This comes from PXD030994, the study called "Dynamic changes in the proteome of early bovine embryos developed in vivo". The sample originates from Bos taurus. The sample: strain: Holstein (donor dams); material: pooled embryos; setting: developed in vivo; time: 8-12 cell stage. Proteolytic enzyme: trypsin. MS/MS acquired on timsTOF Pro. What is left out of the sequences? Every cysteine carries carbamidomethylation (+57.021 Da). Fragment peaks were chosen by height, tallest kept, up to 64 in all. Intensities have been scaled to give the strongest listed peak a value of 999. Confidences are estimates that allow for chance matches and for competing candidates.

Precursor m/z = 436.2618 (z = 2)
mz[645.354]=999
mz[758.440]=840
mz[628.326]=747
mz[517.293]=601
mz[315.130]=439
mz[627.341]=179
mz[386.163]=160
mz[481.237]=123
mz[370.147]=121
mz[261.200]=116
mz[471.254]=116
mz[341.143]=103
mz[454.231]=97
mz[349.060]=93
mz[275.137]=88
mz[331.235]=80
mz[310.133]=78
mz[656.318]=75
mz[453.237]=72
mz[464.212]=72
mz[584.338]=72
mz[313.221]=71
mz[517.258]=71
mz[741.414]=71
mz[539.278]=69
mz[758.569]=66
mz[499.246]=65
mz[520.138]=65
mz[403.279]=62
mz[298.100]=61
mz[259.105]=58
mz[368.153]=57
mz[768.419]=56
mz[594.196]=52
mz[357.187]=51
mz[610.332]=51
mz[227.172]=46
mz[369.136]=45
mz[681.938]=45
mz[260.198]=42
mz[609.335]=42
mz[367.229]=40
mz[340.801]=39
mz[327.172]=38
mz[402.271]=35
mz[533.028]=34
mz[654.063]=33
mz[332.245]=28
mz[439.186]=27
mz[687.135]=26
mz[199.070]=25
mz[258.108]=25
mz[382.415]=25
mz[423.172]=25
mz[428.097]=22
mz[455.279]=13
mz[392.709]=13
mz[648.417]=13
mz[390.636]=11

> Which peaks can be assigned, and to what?
y2 +LK = 260.198, y3 +A = 331.235, y4 +A = 402.271, y5 +D = 517.293, y6 +Q = 645.354, y7 +L = 758.440, b2 +LL = 227.172, y3-H2O = 313.221, y6-H2O = 627.341, y6-NH3 = 628.326, y7-NH3 = 741.414, b4-NH3 = 453.237, int DAA = 258.108, int QDA = 315.130, int QDAA = 386.163

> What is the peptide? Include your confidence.
LLQDAALK, 99%